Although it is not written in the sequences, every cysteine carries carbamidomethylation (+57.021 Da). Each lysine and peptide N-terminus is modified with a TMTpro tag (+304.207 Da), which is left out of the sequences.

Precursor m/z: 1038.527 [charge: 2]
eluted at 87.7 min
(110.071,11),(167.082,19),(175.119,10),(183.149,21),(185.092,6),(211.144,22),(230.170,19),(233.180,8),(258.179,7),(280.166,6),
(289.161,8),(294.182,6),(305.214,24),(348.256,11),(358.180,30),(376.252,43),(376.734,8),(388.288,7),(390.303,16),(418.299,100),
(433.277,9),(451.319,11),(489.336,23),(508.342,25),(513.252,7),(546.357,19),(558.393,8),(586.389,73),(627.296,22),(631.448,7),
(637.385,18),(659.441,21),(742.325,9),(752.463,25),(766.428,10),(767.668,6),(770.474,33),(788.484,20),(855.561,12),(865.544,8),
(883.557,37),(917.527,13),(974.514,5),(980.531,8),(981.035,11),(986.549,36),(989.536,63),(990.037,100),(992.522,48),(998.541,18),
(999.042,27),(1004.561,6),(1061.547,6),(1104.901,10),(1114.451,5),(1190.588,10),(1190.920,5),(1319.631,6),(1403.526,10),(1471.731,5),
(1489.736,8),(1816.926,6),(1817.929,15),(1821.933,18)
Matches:
- ALGLEES(ph)PEEEGK (confidence 99%)
Mods: phosphorylation on S7; Elemental formula: C74[13C]14H145N16[15N]4O34P; Calculated mass: 2075.0321 Da; Cleavages seen: 11 of 12; Species: Mus musculus; Order taken from the database: P8-E9
Ions assigned:
y1	451.319
y2	508.342
y3	637.385
y4	766.428
y6	992.522
b1	376.252
b2	489.336
b3	546.357
b4	659.441
b5	788.484
b6	917.527
y6-H2O	974.514
y7-H3PO4	1061.547
y8-H3PO4	1190.588
y9-H3PO4	1319.631
y11-H3PO4	1489.736
b5-H2O	770.474
b7-H3PO4	986.549
a1	348.256
a4	631.448
p-H3PO4 2+	989.536
tag ion	305.214
p-H3PO4 2+ isotope	990.037

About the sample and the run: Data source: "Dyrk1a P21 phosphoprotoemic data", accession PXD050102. Sample species: Mus musculus. Experimental condition: material: whole brain; time: postnatal day 21; extract: phosphopeptide immunoaffinity enrichment. The protein sample was treated with trypsin for digestion. Tandem mass spectra were obtained on Orbitrap Fusion by means of HCD fragmentation.